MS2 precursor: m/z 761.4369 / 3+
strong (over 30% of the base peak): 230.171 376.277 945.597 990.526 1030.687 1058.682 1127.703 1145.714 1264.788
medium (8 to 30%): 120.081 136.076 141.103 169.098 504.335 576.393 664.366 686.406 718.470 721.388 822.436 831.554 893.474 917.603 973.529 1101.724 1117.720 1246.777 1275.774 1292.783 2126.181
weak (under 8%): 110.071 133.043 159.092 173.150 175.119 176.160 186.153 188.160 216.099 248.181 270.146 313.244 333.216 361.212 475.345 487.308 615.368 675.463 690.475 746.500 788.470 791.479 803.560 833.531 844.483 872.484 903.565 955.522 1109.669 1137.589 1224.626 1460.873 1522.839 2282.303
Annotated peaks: y1 +K(tmt) 376.277 | y2 +Q 504.335 | y3 +C(cam) 664.366 | y4 +G 721.388 | y5 +T 822.436 | y6 +A 893.474 | y7 +P 990.526 | y8 +F 1137.589 | y9 +S 1224.626 | b1 +(tmt)-M 361.212 | b2 +K(tmt) 718.470 | b3 +L 831.554 | b4 +N 945.597 | b5 +I 1058.682 | b6 +S 1145.714 | b7 +F 1292.783 | b9 +PA 1460.873 | y2-NH3 487.308 | b6-H2O 1127.703 | a1 333.216 | a2 690.475 | a3 803.560 | a4 917.603 | a5 1030.687 | a6 1117.720 | a7 1264.788 | parent 2282.303 | int(PA-CO) 141.103 | int(PA) 169.098 | int(PAT) 270.146 | imm(F) 120.081 | imm(C(cam)) 133.043 | whole tag 230.171
Best candidate: (tmt)-MK(tmt)LNISFPATGC(cam)QK(tmt)
Reliability: 99%
Lower-ranked matches: nothing close
Calculated mass: 2281.2895 Da | Precursor error: -0.3 ppm | Explained intensity: 82% | Backbone bonds with an ion: 13 of 13 | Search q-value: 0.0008 | Source protein: Small ribosomal subunit protein eS6 (RPS6, P62753) | Order not fixed by the main ion series: none

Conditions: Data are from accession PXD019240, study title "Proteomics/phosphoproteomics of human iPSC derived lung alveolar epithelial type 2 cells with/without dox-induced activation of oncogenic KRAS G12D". The sample is from Homo sapiens. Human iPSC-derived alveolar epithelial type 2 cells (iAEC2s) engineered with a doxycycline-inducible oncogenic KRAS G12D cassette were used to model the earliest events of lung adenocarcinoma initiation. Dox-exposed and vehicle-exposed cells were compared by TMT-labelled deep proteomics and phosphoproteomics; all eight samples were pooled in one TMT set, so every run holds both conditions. Sample details: strain: iPSC line with NKX2-1 GFP and SFTPC tdTomato reporters; material: iPSC-derived alveolar epithelial type 2 cells; genotype: doxycycline-inducible KRAS G12D in AAVS1; extract: whole proteome; tmt mix: doxycycline vs vehicle. Digestion enzyme: trypsin. Data acquired on Q Exactive HF-X. The software merged each recognised isotope cluster into one peak at charge 1.